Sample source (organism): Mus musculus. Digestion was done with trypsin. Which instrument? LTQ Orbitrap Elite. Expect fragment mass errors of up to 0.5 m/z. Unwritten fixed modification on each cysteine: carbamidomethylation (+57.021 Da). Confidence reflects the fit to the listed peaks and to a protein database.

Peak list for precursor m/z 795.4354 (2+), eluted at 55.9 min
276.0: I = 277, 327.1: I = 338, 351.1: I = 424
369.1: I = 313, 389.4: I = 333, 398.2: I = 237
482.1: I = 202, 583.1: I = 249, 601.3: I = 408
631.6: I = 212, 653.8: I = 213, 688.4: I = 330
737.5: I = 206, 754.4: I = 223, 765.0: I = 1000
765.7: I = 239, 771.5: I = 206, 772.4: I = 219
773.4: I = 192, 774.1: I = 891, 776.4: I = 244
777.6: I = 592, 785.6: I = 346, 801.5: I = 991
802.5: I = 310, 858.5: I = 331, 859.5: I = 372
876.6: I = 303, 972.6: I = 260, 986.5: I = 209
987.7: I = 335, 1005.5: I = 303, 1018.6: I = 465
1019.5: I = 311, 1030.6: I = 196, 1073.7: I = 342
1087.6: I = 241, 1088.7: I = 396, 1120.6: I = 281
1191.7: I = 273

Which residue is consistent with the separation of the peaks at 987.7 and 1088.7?
The residue matching the gap of 101.0 is threonine (T), residue mass 101.0.

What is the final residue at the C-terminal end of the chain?
Lysine, written K.

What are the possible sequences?
QVASMTK[+43.0058]PTTIIEK 0.90

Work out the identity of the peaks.
276.0	y2
389.4	y3
601.3	b6-NH3 or b11++
771.5	b7-H2O
772.4	b7-NH3
801.5	y7
802.5	y7 iso1
972.6	y8
987.7	b9
1073.7	y9
1088.7	b10